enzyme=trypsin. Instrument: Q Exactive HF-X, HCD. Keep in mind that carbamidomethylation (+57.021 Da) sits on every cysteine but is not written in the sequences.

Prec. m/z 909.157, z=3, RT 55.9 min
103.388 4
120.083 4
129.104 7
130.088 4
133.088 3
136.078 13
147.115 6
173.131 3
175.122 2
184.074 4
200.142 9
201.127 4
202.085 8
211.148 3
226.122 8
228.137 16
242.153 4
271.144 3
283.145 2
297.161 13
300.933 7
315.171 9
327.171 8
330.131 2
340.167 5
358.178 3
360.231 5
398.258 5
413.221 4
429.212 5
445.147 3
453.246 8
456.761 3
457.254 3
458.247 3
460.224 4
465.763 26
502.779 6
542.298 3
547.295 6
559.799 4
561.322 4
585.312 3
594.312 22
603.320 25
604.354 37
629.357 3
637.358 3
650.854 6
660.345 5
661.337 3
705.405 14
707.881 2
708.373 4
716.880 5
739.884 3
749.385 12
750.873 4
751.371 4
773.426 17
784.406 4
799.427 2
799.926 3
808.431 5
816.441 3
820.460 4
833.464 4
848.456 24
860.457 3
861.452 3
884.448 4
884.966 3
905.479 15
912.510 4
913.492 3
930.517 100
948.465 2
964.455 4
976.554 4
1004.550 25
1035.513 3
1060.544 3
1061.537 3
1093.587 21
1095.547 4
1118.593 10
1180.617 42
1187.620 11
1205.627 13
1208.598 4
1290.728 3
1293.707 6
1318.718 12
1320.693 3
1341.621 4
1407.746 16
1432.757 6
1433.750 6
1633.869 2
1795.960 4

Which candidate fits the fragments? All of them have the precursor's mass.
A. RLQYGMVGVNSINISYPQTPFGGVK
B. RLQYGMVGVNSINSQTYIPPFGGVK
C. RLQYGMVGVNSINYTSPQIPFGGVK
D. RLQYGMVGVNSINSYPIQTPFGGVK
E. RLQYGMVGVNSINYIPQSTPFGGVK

Answer: A
Ion matches (b and y): 28 for A, 21 for B, 21 for C, 23 for D and 22 for E.

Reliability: 99%
Identified fragments: 120.083 (Imm-F), 129.104 (y1-H2O), 130.088 (y1-NH3), 136.078 (Imm-Y), 147.115 (y1), 173.131 (int(SI-CO)), 184.074 (int(NS-H2O)), 200.142 (int(IN-CO)), 201.127 (int(SI)), 202.085 (int(NS)), 226.122 (int(PQ)), 228.137 (int(IN)), 242.153 (int(LQ)), 271.144 (int(GVN)), 297.161 (int(NSI-H2O)), 315.171 (int(NSI)), 327.171 (int(PQT)), 358.178 (int(GVNS)), 360.231 (y4), 398.258 (b3), 429.212 (int(NSIN)), 453.246 (b8++), 456.761 (y9-H2O++), 458.247 (int(PFGGV)), 465.763 (y9++), 502.779 (b9++), 547.295 (y10++), 559.799 (b10++), 561.322 (b4), 594.312 (b11-H2O++), 603.320 (b11++), 604.354 (y6), 650.854 (b12-H2O++), 705.405 (y7), 707.881 (b13-H2O++), 708.373 (b13-NH3++), 716.880 (b13++), 749.385 (b6), 773.426 (b14++), 808.431 (b15-NH3++), 816.441 (y8-NH3), 820.460 (a7), 833.464 (y8), 848.456 (b7), 861.452 (y16++), 905.479 (b8), 912.510 (y9-H2O), 913.492 (y9-NH3), 930.517 (y9), 976.554 (a9), 1004.550 (b9), 1093.587 (y10), 1118.593 (b10), 1180.617 (y11), 1187.620 (b11-H2O), 1205.627 (b11), 1293.707 (y12), 1318.718 (b12), 1407.746 (y13), 1432.757 (b13), 1433.750 (b13 isotope)